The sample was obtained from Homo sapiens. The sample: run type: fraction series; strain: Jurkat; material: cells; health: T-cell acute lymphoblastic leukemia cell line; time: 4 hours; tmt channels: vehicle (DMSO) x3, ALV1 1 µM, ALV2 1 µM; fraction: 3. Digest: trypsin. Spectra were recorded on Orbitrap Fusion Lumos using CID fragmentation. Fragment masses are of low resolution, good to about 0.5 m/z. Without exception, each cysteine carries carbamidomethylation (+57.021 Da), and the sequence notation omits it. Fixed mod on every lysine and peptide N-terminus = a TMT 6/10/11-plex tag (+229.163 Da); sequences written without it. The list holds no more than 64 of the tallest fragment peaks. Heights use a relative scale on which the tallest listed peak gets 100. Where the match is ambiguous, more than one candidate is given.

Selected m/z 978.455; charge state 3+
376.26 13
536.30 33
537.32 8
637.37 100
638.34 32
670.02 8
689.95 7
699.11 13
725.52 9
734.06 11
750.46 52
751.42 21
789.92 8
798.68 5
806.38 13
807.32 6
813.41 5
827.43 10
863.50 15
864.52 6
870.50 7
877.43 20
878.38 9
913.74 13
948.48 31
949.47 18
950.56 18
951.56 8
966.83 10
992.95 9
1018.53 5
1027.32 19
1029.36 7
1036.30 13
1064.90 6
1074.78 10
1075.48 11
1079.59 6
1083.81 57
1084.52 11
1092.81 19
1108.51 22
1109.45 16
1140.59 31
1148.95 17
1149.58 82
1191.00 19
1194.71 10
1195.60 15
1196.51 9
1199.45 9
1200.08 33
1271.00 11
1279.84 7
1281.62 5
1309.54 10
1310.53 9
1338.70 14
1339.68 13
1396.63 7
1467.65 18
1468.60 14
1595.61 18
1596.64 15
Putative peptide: GGSCSQAACSNSAQGSDESLITCK
Est. probability: 99%
Other possibilities: none
Modifications: only the fixed ones
Chemical formula: C109[13C]8H195N33[15N]2O46S3
Calculated mass: 2932.3367 Da
Intensity explained: 74%
Bonds covered: 18 of 23
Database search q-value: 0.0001
From protein: HLA class I histocompatibility antigen, C alpha chain (HLA-C, P10321)
Species: Homo sapiens
Precursor neutral mass: 2932.343 Da
Order taken from the database: G1-Q6
Peaks accounted for:
  376.26 y1
  536.30 y2
  537.32 y2 iso1
  637.37 y3
  638.34 y3 iso1
  670.02 y10(2+)
  689.95 b12-18(2+)
  699.11 b12(2+)
  725.52 b13-18(2+)
  750.46 y4
  751.42 y4 iso1
  798.68 b14(2+)
  806.38 b6
  807.32 b6 iso1
  813.41 y13(2+)
  863.50 y5
  864.52 y5 iso1
  877.43 b7
  878.38 b7 iso1
  913.74 y15(2+)
  948.48 b8
  949.47 b8 iso1
  950.56 y6
  951.56 y6 iso1
  1029.36 y17(2+)
  1036.30 b19(2+)
  1064.90 y18(2+)
  1079.59 y7
  1083.81 b20-18(2+)
  1092.81 b20(2+)
  1108.51 b9
  1109.45 b9 iso1
  1148.95 b21(2+)
  1194.71 y8
  1195.60 b10
  1196.51 b10 iso1
  1199.45 b22(2+)
  1279.84 b23(2+)
  1281.62 y9
  1309.54 b11
  1310.53 b11 iso1
  1338.70 y10
  1339.68 y10 iso1
  1396.63 b12
  1467.65 b13
  1468.60 b13 iso1
  1595.61 b14
  1596.64 b14 iso1